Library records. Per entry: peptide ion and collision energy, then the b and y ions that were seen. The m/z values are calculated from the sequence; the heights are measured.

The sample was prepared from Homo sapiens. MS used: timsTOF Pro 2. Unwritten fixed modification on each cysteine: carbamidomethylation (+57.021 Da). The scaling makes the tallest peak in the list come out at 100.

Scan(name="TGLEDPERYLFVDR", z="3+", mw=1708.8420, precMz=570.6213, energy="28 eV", peaks={272.160: (12, "b3"), 389.214: (25, "y3"), 401.203: (11, "b4"), 484.769: (55, "y7²⁺"), 516.230: (11, "b5"), 536.283: (12, "y4"), 597.817: (100, "y9²⁺"), 655.330: (63, "y10²⁺"), 710.859: (5, "b12²⁺"), 719.852: (25, "y11²⁺"), 776.394: (38, "y12²⁺"), 804.904: (29, "y13²⁺"), 812.430: (11, "y6"), 968.531: (5, "y7"), 1061.490: (5, "b9"), 1174.574: (6, "b10")})

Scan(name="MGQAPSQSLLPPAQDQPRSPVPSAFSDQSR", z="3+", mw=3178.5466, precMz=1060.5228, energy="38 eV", peaks={317.128: (61, "b3"), 388.165: (13, "b4"), 572.250: (49, "b6"), 739.337: (37, "y6"), 900.424: (14, "b9"), 994.459: (16, "y9"), 1013.508: (36, "b10"), 1035.504: (75, "y19²⁺"), 1084.030: (100, "y20²⁺"), 1093.555: (13, "b21²⁺"), 1140.572: (59, "y21²⁺"), 1142.081: (17, "b22²⁺"), 1240.630: (16, "y23²⁺"), 1396.702: (14, "y26²⁺"), 1524.760: (46, "y29²⁺")})

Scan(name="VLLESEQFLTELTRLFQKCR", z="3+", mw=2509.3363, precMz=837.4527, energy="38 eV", peaks={326.244: (51, "b3"), 455.286: (74, "b4"), 504.282: (30, "y7²⁺"), 542.318: (13, "b5"), 554.806: (79, "y8²⁺"), 591.303: (57, "y4"), 611.348: (67, "y9²⁺"), 671.361: (11, "b6"), 726.393: (70, "y11²⁺"), 738.372: (12, "y5"), 782.935: (44, "y12²⁺"), 856.469: (96, "y13²⁺"), 920.499: (82, "y14²⁺"), 946.488: (43, "b8"), 985.020: (45, "y15²⁺"), 1028.536: (100, "y16²⁺"), 1093.057: (80, "y17²⁺"), 1149.599: (30, "y18²⁺"), 1206.141: (73, "y19²⁺"), 1402.746: (11, "b12")})

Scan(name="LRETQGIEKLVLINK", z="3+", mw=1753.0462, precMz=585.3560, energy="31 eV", peaks={261.156: (7, "y2"), 343.185: (21, "b6²⁺"), 374.240: (7, "y3"), 399.235: (19, "b3"), 487.324: (38, "y4"), 500.283: (14, "b4"), 528.296: (38, "b9²⁺"), 584.838: (16, "b10²⁺"), 586.392: (36, "y5"), 627.893: (41, "y11²⁺"), 628.341: (29, "b5"), 634.372: (30, "b11²⁺"), 678.417: (29, "y12²⁺"), 685.363: (100, "b6"), 690.914: (31, "b12²⁺"), 699.476: (27, "y6"), 798.447: (28, "b7"), 827.571: (25, "y7"), 927.489: (40, "b8"), 956.614: (51, "y8"), 1069.698: (7, "y9"), 1168.668: (38, "b10")})

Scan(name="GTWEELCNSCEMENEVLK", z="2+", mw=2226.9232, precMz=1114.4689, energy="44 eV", peaks={260.197: (36, "y2"), 359.265: (29, "y3"), 474.198: (9, "b4"), 488.308: (35, "y4"), 602.351: (30, "y5"), 603.241: (100, "b5"), 716.325: (21, "b6"), 731.393: (21, "y6"), 862.434: (24, "y7"), 876.356: (19, "b7"), 990.399: (34, "b8"), 991.477: (29, "y8"), 1077.431: (29, "b9"), 1151.507: (66, "y9"), 1238.539: (39, "y10"), 1352.582: (9, "y11"), 1366.504: (9, "b11"), 1512.613: (34, "y12"), 1625.697: (43, "y13")})

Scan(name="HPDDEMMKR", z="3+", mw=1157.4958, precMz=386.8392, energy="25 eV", peaks={303.214: (47, "y2"), 350.146: (60, "b3"), 434.254: (94, "y3"), 465.173: (26, "b4"), 565.295: (85, "y4"), 594.215: (100, "b5"), 694.337: (23, "y5"), 809.364: (21, "y6"), 924.391: (53, "y7")})

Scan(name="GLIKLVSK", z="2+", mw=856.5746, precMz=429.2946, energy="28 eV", peaks={234.145: (53, "y2"), 333.213: (44, "y3"), 412.292: (23, "b4"), 446.297: (77, "y4"), 525.376: (52, "b5"), 574.392: (100, "y5"), 624.444: (33, "b6"), 687.476: (70, "y6"), 711.476: (10, "b7")})